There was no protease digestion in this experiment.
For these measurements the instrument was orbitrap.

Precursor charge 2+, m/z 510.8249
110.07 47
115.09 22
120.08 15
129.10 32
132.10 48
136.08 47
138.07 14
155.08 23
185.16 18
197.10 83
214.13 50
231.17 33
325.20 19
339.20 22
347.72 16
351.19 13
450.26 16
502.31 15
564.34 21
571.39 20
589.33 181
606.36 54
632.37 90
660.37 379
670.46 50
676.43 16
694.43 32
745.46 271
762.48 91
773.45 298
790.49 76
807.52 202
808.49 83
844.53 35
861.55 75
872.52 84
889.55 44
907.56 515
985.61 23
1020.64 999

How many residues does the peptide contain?
It contains 9 residues.

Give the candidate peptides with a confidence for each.
- GRHVRALVL, 99%

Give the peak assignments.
{"immonium H": 110.07, "y(1)": 132.10, "b(2)-NH3": 197.10, "b(2)": 214.13, "y(2)": 231.17, "b(6)(2+)": 339.20, "b(3)": 351.19, "b(4)": 450.26, "p-NH3(2+)": 502.31, "y(5)": 571.39, "b(5)-NH3": 589.33, "b(5)": 606.36, "b(6)-NH3": 660.37, "y(6)": 670.46, "a(7)": 762.48, "b(7)-NH3": 773.45, "b(7)": 790.49, "y(7)": 807.52, "a(8)": 861.55, "b(8)-NH3": 872.52, "b(8)": 889.55, "p": 1020.64}

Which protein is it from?
Ubiquitin-like modifier-activating enzyme 1 (UBA1, P22314), residues 1028 to 1036.

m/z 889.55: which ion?
m/z 889.55 is labelled b(8), which refers to the first 8 residues (GRHVRALV), charge 1+.